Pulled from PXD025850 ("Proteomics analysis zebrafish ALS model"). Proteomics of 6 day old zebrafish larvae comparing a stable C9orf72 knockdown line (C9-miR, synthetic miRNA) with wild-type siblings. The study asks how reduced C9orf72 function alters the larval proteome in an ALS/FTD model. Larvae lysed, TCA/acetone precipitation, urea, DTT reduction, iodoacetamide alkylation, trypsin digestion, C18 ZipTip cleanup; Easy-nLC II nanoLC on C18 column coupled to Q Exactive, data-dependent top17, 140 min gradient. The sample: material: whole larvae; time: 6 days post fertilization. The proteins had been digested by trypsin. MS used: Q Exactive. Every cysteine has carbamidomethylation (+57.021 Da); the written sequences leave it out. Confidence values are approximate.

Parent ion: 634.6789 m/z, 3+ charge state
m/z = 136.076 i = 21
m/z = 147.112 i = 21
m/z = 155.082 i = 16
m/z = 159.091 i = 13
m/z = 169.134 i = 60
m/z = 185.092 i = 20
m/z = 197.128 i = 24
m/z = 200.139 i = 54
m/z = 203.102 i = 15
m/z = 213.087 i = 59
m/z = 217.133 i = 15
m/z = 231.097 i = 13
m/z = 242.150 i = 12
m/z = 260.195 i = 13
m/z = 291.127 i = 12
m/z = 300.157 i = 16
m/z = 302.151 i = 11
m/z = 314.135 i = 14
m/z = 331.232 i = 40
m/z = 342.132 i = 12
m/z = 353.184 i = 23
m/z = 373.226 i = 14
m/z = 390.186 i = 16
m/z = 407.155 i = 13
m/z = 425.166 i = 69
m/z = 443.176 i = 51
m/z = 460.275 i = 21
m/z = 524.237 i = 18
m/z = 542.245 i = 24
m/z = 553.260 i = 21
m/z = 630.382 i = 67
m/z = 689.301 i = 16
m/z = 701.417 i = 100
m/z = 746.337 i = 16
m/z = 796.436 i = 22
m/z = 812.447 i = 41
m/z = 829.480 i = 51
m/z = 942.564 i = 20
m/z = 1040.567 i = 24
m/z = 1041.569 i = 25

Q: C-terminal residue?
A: K = lysine.

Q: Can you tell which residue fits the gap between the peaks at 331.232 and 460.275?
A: A difference of 129.043 is observed; it matches glutamate (E), residue mass 129.043.

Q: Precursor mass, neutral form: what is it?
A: Applying (m/z − 1.00728) × 3 yields 1901.015 Da.

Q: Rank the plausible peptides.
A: ETETVFGPVIQAGLEALK
Match probability: 0.99

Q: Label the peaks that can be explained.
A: {"701.417": "y7", "630.382": "y6", "169.134": "internal-PV-28", "213.087": "b2-18", "443.176": "b4-18", "829.480": "y8", "812.447": "y8-17", "331.232": "y3", "197.128": "internal-PV", "542.245": "b5-18", "147.112": "y1", "460.275": "y4", "942.564": "y9", "300.157": "internal-GLE", "746.337": "b7-18", "155.082": "internal-GP", "203.102": "a2", "260.195": "y2", "231.097": "b2", "342.132": "b3-18", "242.150": "internal-IQ", "302.151": "internal-FGP"}

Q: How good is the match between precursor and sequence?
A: Calculated m/z: 634.6788; error: +0.1 ppm.

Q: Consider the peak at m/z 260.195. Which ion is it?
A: m/z 260.195 is due to y2, that is, the last 2 residues (LK), charge 1+.

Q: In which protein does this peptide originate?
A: SEC24 homolog C, COPII coat complex component (sec24c, A0A0R4IAZ9), residues 820 to 837.